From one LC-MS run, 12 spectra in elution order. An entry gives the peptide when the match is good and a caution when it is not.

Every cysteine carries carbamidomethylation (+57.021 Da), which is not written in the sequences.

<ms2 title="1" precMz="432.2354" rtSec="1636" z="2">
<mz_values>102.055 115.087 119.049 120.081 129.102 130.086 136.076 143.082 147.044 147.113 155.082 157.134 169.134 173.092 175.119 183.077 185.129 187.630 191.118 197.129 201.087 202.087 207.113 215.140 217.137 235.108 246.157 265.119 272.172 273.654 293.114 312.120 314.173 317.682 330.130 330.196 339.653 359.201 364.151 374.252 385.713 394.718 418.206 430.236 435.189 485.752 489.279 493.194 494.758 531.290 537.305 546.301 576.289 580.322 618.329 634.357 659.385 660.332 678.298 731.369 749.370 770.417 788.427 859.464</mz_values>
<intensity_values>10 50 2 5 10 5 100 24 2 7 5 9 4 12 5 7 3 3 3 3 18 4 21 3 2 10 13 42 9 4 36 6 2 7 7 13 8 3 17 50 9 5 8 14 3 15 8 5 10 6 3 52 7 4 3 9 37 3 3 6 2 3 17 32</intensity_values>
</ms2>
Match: no peptide assigned
Neutral mass: 862.456 Da
A peptide near this m/z would explain some peaks: AAYEAELGDARK/3 at m/z 431.89, with 143.082 (b2), 147.113 (y1), 374.252 (y3), 435.189 (b4), 489.279 (y4), 546.301 (y5), 659.385 (y6), 788.427 (y7), 859.464 (y8)

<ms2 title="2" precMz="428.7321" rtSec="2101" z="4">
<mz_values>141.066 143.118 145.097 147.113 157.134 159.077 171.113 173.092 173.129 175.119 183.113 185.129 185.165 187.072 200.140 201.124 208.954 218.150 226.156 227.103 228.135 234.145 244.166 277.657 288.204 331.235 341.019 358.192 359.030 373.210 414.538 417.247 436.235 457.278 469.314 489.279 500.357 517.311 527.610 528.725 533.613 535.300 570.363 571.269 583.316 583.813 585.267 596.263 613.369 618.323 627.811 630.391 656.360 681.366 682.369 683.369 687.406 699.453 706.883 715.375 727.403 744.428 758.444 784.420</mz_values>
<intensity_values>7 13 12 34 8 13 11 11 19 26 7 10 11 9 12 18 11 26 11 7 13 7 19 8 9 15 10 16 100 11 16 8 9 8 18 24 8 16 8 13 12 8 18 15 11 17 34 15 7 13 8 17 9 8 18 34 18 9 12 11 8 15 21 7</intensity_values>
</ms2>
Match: not identified
Neutral mass: 1710.899 Da

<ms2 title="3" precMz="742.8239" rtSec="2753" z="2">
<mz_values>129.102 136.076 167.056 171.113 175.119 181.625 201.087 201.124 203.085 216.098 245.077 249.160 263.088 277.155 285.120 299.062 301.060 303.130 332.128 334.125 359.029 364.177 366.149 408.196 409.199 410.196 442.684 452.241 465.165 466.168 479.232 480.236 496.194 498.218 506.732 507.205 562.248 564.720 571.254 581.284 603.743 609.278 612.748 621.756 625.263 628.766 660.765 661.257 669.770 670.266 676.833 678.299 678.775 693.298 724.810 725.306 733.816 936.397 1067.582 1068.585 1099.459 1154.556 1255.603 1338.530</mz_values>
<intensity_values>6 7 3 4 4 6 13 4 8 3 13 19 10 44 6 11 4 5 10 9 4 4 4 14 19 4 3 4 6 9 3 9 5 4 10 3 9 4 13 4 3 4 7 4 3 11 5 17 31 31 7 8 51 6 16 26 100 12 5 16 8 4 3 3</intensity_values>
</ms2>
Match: none found
Neutral mass: 1483.633 Da

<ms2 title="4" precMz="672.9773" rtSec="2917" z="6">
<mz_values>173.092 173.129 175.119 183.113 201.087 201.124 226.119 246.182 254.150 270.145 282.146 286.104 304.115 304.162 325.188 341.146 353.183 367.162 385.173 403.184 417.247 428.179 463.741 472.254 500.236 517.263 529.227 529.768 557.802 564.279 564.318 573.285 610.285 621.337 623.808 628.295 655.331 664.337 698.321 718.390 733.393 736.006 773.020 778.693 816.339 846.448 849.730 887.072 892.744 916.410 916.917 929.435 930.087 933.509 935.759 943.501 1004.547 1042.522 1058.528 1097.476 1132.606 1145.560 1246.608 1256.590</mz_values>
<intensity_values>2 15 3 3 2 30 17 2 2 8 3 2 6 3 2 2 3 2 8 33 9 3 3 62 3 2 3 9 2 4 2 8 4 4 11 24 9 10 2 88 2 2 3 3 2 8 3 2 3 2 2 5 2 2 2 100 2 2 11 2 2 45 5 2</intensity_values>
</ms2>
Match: unknown
Neutral mass: 4031.820 Da
A peptide near this m/z would explain some peaks: VTSDPQPGFLER/2 at m/z 673.34, with 175.119 (y1), 201.124 (b2), 304.162 (y2), 403.184 (b4), 417.247 (y3), 500.236 (b5), 564.318 (y4), 621.337 (y5), 628.295 (b6), 718.390 (y6), 846.448 (y7), 929.435 (b9), 943.501 (y8), 1042.522 (b10), 1058.528 (y9), 1145.560 (y10), 1246.608 (y11)

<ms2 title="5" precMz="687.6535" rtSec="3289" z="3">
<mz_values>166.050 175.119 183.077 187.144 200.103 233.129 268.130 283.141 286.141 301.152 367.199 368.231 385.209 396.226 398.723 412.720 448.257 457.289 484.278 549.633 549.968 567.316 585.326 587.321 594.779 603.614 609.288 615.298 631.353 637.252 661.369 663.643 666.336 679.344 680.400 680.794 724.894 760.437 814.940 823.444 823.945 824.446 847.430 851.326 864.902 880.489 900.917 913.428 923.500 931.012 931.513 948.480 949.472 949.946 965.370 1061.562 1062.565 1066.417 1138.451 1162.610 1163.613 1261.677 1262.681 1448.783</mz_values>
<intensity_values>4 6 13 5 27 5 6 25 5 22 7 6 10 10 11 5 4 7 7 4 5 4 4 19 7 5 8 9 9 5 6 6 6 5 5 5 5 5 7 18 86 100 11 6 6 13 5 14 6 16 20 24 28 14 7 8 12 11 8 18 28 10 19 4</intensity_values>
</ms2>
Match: none found
Neutral mass: 2059.939 Da

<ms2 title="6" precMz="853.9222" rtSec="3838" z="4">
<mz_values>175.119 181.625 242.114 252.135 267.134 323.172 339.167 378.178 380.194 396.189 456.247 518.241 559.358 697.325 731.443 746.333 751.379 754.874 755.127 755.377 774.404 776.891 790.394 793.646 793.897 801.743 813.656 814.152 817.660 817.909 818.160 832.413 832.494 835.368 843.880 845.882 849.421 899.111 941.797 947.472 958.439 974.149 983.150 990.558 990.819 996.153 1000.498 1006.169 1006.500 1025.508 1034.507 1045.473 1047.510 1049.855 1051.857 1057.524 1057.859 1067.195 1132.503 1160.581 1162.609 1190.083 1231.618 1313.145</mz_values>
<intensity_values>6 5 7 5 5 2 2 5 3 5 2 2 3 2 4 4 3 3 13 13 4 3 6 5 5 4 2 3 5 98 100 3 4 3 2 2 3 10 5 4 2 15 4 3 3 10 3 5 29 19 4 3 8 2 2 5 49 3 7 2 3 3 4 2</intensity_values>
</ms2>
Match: none found
Neutral mass: 3411.660 Da

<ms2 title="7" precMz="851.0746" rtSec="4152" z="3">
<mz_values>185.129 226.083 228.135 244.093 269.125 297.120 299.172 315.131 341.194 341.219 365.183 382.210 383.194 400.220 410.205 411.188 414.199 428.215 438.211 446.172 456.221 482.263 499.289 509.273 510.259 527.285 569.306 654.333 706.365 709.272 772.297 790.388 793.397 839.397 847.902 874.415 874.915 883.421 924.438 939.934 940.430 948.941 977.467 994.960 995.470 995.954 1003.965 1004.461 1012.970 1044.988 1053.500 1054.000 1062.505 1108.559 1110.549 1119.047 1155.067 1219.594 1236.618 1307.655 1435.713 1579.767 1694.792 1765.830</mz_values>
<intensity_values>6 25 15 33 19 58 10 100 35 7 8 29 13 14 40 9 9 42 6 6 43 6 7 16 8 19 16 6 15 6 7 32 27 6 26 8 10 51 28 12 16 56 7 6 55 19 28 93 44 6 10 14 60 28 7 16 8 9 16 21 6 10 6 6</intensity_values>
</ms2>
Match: unidentified
Neutral mass: 2550.202 Da

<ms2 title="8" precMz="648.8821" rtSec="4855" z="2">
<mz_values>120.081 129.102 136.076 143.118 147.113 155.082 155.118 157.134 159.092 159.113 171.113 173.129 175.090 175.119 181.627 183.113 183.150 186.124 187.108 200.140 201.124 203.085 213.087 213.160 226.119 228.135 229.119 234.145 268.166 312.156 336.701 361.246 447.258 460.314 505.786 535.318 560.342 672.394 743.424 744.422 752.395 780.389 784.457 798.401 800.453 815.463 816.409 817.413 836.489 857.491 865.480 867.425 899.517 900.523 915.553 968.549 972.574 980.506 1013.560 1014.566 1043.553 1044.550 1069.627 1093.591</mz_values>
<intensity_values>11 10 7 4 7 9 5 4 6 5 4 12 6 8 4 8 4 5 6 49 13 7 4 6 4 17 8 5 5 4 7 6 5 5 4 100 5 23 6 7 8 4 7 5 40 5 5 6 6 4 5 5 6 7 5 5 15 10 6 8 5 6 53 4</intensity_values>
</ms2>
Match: none found
Neutral mass: 1295.750 Da
A peptide near this m/z would explain some peaks: VSGIDATTALNVGAPDVTLK/3 at m/z 648.02, with 147.113 (y1), 187.108 (b2), 361.246 (y3), 460.314 (y4), 672.394 (y6), 800.453 (y8), 816.409 (b9), 899.517 (y9), 1013.560 (y10)

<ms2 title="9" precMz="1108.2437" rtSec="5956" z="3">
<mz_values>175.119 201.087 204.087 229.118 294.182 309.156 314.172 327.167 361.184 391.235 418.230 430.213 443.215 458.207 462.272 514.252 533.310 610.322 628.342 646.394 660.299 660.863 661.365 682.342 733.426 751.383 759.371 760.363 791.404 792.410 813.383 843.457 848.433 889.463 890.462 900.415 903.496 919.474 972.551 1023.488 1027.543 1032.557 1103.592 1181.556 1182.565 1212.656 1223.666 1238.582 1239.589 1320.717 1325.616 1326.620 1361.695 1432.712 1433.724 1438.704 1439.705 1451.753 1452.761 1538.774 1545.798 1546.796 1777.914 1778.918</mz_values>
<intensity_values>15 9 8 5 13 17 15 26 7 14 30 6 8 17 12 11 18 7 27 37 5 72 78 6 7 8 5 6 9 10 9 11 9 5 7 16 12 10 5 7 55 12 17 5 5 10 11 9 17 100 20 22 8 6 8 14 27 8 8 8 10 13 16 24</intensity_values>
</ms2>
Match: none found
Neutral mass: 3321.709 Da
A peptide near this m/z would explain some peaks: DLYANTVLSGGTTMYPGIADR/2 at m/z 1108.04, with 175.119 (y1), 229.118 (b2), 361.184 (y3), 628.342 (y6), 791.404 (y7), 890.462 (b8), 1023.488 (y9), 1181.556 (y11), 1238.582 (y12), 1325.616 (y13), 1438.704 (y14)

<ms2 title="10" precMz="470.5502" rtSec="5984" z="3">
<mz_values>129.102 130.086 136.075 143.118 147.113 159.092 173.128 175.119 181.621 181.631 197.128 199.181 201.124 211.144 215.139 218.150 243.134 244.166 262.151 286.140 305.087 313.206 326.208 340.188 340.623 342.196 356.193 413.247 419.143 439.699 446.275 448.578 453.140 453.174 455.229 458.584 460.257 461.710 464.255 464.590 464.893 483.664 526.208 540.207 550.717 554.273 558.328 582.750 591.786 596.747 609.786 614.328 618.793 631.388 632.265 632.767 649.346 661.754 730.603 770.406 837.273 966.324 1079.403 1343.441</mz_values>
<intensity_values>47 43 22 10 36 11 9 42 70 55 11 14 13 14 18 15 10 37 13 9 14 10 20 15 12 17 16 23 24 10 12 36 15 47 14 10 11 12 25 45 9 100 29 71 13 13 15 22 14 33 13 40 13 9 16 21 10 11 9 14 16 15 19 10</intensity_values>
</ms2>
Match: unassigned
Neutral mass: 1408.629 Da

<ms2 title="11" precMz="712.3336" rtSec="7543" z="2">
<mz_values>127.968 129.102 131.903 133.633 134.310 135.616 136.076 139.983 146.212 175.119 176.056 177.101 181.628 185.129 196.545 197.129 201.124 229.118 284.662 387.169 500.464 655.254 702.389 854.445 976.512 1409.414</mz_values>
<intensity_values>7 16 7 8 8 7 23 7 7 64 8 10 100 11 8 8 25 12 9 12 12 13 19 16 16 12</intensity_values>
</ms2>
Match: not identified
Neutral mass: 1422.653 Da

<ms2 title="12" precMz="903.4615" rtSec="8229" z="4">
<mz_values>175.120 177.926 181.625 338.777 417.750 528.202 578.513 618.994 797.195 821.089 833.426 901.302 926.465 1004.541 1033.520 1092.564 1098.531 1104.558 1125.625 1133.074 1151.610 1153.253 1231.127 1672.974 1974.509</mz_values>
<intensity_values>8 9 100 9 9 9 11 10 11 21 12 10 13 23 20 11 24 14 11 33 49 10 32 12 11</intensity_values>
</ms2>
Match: no confident match
Neutral mass: 3609.817 Da

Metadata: Species sampled: Cricetulus griseus. Conditions of this sample: strain: CHO-K1GS (non-antibody producing); material: cell pellet; medium: CD FortiCHO with 4 mM L-glutamine; treatment: cycloheximide before harvest; dose: 100 µg/ml for 5 min; time: 96 h (exponential phase). Cleaved with trypsin. Recorded with HCD fragmentation (instrument: Orbitrap Eclipse).